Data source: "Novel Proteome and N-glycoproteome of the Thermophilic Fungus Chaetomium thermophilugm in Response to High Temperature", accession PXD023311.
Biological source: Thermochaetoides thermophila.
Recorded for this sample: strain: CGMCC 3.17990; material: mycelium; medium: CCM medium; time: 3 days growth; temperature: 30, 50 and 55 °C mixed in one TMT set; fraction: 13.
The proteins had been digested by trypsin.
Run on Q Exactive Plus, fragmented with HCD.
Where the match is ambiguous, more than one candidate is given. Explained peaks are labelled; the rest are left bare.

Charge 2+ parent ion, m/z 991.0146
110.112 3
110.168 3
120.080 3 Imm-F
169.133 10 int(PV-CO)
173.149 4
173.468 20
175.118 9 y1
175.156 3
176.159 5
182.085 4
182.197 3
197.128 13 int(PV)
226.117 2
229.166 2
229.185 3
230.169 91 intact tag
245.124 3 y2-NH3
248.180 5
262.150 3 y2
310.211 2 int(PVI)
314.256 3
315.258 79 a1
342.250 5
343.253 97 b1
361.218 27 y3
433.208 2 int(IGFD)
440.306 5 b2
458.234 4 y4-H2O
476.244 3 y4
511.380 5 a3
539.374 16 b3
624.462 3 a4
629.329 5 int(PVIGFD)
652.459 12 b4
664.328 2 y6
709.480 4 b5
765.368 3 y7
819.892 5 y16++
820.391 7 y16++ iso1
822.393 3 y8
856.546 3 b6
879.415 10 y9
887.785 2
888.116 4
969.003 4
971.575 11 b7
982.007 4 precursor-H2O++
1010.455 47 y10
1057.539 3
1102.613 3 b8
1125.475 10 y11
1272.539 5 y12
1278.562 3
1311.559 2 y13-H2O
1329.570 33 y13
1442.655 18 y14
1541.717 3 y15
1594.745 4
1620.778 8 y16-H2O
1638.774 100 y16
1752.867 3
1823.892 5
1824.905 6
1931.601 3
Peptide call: (tmt)-IPVIGFDMGGTSTDVSR - 99%
Elemental formula: C83[13C]4H142N21[15N]O28S; Calculated monoisotopic mass: 1980.0189 Da; Precursor mass error: -2.2 ppm; Intensity explained: 87%; Backbone bonds with an ion: 15 of 16; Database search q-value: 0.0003